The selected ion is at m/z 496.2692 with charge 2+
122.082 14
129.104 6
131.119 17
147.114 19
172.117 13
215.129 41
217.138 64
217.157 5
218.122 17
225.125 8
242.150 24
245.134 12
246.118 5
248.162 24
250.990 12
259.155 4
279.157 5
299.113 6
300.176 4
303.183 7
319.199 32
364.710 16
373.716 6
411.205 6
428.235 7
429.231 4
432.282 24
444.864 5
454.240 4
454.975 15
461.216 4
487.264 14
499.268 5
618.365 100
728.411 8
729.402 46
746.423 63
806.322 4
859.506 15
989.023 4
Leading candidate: MLQWLATK as its M+1 isotope, probability 90%
Mods: none
Molecular formula: C46H75N11O11S
Calculated mass: 989.5368 Da
Bond coverage: 7 of 7
Protein's organism: Homo sapiens
Residues whose order the peaks leave open: none
Peak labels: {"147.114": "y1+", "248.162": "y2+", "319.199": "y3+", "432.282": "y4+", "618.365": "y5+", "746.423": "y6+", "373.716": "y6++", "859.506": "y7+", "245.134": "b2+", "129.104": "y1-H2O+", "728.411": "y6-H2O+", "729.402": "y6-NH3+", "364.710": "y6-H2O++", "217.138": "a2+", "487.264": "precursor-NH3++", "242.150": "LQ internal", "428.235": "LQW internal", "499.268": "QWLA internal"}

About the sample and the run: The material is from Homo sapiens. Peptides were produced with trypsin as the protease. Ions fragmented via HCD.